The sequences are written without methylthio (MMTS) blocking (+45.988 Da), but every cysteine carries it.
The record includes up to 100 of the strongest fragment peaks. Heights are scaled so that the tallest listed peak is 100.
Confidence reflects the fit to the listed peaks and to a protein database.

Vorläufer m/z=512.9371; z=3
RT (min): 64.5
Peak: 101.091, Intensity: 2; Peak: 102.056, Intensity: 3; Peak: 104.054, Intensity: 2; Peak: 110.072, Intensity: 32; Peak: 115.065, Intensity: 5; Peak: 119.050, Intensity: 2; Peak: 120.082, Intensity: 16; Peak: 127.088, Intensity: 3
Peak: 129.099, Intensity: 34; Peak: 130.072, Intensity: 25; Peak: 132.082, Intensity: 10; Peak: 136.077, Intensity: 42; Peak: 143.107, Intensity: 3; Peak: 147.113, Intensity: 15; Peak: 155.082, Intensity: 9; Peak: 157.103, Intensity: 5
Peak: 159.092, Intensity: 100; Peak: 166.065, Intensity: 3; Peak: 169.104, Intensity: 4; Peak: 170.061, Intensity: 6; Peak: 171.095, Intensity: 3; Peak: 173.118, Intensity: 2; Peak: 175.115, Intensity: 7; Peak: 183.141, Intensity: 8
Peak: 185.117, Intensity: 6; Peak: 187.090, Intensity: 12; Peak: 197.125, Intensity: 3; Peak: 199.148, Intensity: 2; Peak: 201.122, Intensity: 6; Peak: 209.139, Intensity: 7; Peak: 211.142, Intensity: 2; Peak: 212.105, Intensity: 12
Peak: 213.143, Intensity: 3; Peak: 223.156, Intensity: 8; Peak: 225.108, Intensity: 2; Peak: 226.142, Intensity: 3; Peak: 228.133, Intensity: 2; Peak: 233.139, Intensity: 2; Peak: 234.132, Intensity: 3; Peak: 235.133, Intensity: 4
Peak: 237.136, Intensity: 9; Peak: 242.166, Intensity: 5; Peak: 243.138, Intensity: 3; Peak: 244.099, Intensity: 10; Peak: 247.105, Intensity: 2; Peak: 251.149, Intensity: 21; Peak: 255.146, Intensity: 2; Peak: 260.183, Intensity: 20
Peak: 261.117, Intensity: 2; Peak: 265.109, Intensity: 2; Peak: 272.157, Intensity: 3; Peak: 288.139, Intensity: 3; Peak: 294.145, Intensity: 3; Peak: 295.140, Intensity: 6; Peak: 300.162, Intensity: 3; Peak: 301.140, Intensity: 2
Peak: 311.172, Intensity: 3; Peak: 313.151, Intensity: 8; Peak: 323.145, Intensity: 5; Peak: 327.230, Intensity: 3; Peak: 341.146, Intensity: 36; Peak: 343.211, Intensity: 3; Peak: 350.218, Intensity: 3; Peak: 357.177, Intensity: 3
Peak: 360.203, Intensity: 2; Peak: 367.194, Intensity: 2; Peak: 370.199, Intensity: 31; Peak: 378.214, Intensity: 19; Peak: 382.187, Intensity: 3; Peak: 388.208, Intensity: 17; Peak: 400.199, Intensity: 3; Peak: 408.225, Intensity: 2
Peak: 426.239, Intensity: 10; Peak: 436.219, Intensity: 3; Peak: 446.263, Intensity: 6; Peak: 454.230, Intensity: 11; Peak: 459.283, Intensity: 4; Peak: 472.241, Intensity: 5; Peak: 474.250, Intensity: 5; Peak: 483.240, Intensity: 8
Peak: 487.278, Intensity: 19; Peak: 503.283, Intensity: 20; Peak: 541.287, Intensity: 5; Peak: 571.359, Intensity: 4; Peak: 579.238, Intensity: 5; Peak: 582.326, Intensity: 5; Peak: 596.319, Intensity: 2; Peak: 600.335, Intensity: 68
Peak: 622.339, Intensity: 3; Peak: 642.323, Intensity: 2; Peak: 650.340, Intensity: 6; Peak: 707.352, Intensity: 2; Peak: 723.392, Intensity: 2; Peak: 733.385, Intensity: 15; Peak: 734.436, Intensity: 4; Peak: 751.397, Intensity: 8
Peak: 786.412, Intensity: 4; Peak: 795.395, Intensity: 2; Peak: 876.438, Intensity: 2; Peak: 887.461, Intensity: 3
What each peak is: 147.113 -> y1, 446.263 -> y4, 503.283 -> y5, 600.335 -> y6, 786.412 -> y7, 887.461 -> y8, 251.149 -> b2, 388.208 -> b3, 487.278 -> b4, 650.340 -> b5, 243.138 -> y5-H2O²⁺, 582.326 -> y6-H2O, 233.139 -> b2-H2O, 370.199 -> b3-H2O, 733.385 -> b6-H2O, 367.194 -> b6-H2O²⁺, 223.156 -> a2, 459.283 -> a4, 127.088 -> int(PG-CO), 155.082 -> int(PG), 209.139 -> int(HV-CO), 212.105 -> int(PGG), 237.136 -> int(HV), 341.146 -> int(PGGE), 350.218 -> int(LHV), 357.177 -> int(GGEL), 400.199 -> int(HVY), 454.230 -> int(PGGEL), 102.056 -> E immonium, 110.072 -> H immonium, 136.077 -> Y immonium, 159.092 -> W immonium
Shortlist: {"HLHVYTWPGGELK": "99%"}
Mods: none
Formula: C73H105N19O18
Precursor mass error: +0.6 ppm
Cleavages seen: 9 of 12
Order not fixed by the main ion series: H1-L2, G10-L12

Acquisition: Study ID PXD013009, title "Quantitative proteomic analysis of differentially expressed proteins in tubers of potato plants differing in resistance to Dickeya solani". Origin (species): Solanum tuberosum. Experimental condition: material: tuber tissue. Enzymatic digestion was performed using trypsin. Acquired on Q Exactive.